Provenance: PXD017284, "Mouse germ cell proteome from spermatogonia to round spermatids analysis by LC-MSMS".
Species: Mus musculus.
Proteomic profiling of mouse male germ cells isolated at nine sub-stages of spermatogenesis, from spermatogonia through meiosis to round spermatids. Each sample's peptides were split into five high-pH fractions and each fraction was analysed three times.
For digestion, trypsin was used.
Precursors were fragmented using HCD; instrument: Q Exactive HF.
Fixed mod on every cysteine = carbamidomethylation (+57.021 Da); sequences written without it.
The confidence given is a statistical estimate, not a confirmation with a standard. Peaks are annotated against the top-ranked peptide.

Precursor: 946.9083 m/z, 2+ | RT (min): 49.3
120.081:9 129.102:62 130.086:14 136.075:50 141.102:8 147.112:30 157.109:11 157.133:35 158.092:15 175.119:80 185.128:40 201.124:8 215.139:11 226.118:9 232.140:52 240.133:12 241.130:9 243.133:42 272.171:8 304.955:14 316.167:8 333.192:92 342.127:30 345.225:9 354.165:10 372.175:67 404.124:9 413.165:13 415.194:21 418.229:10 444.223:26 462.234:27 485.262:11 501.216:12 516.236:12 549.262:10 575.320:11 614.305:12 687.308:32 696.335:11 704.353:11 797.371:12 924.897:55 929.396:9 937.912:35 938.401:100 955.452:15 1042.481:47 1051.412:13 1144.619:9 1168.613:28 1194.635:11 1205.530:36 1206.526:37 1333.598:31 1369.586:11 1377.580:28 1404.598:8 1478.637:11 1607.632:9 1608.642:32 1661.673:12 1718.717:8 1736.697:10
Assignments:
* 175.12 = y1 +R
* 232.14 = y2 +G
* 687.31 = y5 +YYE
* 1377.58 = y11
* 1478.64 = y12 +T
* 1736.70 = y14 +EE
* 415.19 = b3 +REE
* 516.24 = b4 +T
* 1206.53 = b10
* 1369.59 = b11 +Y
* 1661.67 = b13 +YE
* 1718.72 = b14 +G
* 157.11 = y1-18
* 158.09 = y1-17
* 937.91 = parent-18^2
* 938.40 = parent-17^2
* 136.08 = imm Y
Call: REETPMTMTEYYEGR
Assignment confidence: very high
Error: -3.2 ppm | Share of listed intensity explained: 34% | Bond coverage: 7 of 14 | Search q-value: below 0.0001 | Protein: Dynein regulatory complex subunit 7 (Drc7, Q6V3W6) | Species: Mus musculus | Precursor neutral mass: 1891.802 Da